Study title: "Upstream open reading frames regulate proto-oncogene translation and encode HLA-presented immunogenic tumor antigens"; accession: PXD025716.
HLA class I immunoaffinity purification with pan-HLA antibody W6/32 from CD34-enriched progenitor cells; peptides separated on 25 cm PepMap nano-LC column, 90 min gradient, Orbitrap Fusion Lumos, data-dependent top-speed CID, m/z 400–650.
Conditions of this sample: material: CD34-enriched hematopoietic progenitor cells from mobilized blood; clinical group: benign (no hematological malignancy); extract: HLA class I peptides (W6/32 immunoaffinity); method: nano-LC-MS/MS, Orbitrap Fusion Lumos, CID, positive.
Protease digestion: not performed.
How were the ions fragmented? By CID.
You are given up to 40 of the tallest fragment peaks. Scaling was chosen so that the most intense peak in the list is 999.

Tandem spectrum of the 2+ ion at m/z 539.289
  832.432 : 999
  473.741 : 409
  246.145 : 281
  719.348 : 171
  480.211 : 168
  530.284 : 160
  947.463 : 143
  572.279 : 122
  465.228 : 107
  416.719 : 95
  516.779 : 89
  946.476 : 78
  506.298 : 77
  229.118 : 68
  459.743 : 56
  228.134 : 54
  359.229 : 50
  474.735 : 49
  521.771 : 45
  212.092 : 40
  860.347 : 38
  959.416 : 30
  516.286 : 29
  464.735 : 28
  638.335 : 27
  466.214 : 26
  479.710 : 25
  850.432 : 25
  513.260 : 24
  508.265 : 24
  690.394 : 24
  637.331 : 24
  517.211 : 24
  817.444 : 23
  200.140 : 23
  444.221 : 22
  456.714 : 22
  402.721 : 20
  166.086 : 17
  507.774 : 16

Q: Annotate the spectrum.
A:
832.43,b7
473.74,b8++
246.15,y2
719.35,b6
530.28,prec-H2O++
572.28,b5
465.23,b8-NH3++
416.72,b7++
946.48,b8
506.30,y4
229.12,y2-NH3
228.13,y2-H2O
359.23,y3
464.74,b8-H2O++
850.43,y7
444.22,b4

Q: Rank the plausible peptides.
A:
1. ARSEQFINL 0.99

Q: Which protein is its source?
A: Calpain-1 catalytic subunit (CAPN1, P07384), residues 472 to 480.

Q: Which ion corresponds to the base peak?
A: Assignment for m/z 832.432: b7, i.e. the first 7 residues (ARSEQFI), charge 1+.

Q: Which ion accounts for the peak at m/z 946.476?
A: The signal at m/z 946.476 is annotated b8: the first 8 residues (ARSEQFIN), charge 1+.

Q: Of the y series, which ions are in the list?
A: y2, y3, y4 and y7.